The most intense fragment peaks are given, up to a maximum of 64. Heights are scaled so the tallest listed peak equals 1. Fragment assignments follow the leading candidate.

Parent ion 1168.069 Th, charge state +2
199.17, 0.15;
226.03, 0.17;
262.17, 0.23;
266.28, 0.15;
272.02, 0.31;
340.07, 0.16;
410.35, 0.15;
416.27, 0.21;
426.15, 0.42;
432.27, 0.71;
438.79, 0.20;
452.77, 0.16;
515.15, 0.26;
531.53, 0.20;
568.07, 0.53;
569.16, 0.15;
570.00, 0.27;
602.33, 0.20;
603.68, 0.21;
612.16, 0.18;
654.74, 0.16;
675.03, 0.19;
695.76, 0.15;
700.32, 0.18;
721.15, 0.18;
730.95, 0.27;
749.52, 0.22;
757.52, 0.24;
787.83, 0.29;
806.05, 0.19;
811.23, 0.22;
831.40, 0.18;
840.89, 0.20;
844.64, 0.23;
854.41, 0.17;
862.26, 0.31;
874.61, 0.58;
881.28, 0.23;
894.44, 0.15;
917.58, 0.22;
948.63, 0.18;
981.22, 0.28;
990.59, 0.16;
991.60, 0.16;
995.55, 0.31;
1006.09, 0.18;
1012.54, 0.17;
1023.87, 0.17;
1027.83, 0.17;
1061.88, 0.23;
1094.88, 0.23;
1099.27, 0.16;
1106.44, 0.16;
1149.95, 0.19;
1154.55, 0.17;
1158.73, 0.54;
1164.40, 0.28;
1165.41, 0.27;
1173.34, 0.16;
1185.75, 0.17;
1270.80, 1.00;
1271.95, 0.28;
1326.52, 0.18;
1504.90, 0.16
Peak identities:
1270.80  y12
432.27  y4
874.61  y9
1158.73  precursor-H2O(2+)
426.15  b5-H2O
1271.95  y12 isotope
515.15  b6
262.17  y2
416.27  a5
531.53  y5
602.33  y6
831.40  b10
226.03  b3-H2O
1504.90  y14
Match: TAAEAAGSGDFSPLWSGQAVGLSR (confidence 0.90)
Modified residues: none; Calculated monoisotopic mass: 2334.1240 Da; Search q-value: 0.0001; Source protein: Nitronate monooxygenase (KEC54_27055, A0AAX3WEA6); Residues: 310-333; Protein's organism: Methylorubrum extorquens; Observed mass: 2334.123 Da; Residues whose order the peaks leave open: T1-A6, G7-D10, F11-S12, P13-W15, S16-Q18, G21-L22, S23-R24

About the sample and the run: This one is from Methylorubrum extorquens PA1. Protease used: trypsin. MS2 spectra: HCD, acquired on Orbitrap Fusion. MS2 resolution: low (0.5 m/z tolerance).